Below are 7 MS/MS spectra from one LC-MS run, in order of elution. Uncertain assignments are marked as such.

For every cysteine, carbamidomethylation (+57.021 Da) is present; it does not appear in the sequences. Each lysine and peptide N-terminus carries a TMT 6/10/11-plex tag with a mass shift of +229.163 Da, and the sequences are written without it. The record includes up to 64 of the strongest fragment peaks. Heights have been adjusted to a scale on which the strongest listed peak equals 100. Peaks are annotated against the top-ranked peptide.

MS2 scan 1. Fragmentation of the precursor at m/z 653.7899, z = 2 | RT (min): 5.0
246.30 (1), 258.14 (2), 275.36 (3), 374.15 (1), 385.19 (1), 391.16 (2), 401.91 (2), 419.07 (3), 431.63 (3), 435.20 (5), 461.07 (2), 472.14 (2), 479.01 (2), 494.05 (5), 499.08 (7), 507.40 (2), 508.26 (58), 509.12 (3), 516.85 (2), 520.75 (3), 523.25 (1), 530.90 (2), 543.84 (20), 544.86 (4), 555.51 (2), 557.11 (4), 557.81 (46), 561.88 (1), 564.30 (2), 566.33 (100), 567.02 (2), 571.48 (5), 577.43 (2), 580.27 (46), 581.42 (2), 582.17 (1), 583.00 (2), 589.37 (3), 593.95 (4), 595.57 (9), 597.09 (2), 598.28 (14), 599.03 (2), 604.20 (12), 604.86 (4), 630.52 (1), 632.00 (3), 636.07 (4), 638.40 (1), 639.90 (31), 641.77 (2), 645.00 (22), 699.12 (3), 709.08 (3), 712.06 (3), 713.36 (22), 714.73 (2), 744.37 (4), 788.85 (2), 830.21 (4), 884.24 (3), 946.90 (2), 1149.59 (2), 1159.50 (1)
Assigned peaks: -
Assignment: unassigned

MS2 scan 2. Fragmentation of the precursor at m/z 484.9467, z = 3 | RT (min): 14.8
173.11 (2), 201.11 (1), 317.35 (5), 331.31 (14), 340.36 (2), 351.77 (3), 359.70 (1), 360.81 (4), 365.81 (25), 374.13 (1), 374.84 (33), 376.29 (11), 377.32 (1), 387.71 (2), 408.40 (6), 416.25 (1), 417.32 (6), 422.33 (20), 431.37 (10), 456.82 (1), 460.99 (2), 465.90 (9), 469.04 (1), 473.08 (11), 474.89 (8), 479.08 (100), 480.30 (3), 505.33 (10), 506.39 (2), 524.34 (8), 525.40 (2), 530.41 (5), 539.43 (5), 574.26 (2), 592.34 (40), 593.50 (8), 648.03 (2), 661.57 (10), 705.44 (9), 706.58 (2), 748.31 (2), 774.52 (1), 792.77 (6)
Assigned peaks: {"661.57": "y_3", "431.37": "y_5++", "474.89": "y_6++", "505.33": "b_2", "592.34": "b_3", "340.36": "b_4++", "422.33": "y_5-H2O++", "465.90": "y_6-H2O++", "539.43": "y_7-H2O++", "331.31": "y_3++ or b_4-H2O++", "479.08": "precursor-H2O+++", "506.39": "b_2 M+1", "593.50": "b_3 M+1"}
Assignment: QM(ox)SSLKER
Probability: 35%
Close rivals: none of these [65%]

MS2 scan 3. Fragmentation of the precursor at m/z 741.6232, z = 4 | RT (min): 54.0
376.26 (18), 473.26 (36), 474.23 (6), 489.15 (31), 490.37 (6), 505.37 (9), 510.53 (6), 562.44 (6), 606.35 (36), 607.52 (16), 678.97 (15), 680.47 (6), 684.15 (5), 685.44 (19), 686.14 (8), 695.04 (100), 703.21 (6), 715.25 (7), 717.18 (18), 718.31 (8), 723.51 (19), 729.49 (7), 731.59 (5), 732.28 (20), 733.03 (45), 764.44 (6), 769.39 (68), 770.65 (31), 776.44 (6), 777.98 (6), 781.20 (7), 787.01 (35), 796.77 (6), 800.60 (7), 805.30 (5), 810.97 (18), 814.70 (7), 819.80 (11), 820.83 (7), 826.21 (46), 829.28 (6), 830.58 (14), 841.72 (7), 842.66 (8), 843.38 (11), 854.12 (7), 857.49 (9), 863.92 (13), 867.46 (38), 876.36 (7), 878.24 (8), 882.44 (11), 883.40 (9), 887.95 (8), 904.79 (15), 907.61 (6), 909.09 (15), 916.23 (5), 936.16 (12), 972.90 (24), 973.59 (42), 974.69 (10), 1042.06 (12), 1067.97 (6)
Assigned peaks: -
Assignment: none found

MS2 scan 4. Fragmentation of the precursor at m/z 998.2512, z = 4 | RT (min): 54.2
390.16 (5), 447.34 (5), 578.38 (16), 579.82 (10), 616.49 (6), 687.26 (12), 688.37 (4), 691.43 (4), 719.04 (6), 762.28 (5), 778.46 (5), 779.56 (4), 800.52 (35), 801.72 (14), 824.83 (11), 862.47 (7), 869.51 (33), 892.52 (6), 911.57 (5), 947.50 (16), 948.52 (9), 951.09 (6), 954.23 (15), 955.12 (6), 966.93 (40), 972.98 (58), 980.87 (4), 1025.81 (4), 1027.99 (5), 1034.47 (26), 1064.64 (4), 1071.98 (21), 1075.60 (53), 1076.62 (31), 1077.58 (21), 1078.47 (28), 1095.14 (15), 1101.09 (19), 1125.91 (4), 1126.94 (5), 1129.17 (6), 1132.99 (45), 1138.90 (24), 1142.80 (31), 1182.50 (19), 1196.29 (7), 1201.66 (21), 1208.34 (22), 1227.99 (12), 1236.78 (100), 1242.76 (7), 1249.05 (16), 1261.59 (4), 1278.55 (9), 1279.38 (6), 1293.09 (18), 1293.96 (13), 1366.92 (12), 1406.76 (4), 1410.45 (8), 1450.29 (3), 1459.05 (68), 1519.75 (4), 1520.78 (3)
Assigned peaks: -
Assignment: not identified

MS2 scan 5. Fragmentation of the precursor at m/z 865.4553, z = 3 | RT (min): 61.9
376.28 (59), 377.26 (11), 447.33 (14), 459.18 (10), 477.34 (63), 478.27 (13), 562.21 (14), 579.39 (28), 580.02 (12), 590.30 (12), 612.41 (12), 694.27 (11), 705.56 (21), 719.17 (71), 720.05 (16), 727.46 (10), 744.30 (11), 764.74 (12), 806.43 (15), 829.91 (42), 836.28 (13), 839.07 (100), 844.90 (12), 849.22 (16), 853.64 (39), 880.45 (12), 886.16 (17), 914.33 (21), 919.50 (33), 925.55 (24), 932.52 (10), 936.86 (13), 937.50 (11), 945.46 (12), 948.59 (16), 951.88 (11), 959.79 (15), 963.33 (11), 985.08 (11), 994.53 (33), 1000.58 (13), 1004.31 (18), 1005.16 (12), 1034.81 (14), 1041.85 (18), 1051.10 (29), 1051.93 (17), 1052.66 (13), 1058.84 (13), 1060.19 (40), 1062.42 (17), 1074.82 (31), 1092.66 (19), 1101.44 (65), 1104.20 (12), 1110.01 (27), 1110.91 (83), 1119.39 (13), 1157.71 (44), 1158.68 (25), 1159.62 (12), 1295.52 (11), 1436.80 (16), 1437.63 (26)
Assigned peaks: -
Assignment: unassigned

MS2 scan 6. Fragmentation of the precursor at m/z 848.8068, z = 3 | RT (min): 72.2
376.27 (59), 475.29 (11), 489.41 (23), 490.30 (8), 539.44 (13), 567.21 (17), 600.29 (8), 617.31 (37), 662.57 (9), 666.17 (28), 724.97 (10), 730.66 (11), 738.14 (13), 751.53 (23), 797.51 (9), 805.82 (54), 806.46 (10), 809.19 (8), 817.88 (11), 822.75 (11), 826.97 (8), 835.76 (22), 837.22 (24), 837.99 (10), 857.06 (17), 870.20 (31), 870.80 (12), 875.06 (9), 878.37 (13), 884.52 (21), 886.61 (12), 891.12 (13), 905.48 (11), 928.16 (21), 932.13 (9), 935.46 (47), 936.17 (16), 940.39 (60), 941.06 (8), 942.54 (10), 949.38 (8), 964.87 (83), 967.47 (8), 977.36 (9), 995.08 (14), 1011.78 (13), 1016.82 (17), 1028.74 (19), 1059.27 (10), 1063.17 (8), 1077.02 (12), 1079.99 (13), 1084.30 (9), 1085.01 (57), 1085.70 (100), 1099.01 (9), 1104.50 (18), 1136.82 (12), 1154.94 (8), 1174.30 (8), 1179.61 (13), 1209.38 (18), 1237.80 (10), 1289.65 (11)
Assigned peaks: -
Assignment: unknown

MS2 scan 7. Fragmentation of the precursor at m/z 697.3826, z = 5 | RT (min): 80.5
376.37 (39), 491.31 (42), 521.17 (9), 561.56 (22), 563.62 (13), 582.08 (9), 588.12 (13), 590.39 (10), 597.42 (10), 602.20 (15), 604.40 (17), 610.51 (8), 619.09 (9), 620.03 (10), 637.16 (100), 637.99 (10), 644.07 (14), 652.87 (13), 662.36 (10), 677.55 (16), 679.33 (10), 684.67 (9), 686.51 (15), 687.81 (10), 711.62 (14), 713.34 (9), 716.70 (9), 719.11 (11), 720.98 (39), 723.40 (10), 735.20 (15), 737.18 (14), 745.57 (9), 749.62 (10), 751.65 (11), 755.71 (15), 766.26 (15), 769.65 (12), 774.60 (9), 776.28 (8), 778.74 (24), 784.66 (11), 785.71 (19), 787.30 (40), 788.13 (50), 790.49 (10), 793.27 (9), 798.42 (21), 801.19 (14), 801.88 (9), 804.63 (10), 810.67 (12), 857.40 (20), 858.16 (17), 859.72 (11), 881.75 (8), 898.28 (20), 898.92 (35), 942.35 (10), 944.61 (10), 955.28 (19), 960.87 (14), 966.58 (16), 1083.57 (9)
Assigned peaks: -
Assignment: no confident match

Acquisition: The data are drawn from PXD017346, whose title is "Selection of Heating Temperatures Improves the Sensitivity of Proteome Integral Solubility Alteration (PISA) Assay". In terms of species, the sample is from Homo sapiens. The sample: material: cell line lysate. The enzyme used for digestion was trypsin. Instrument: Orbitrap Fusion (fragmentation by CID). MS2 resolution: low (0.5 m/z tolerance).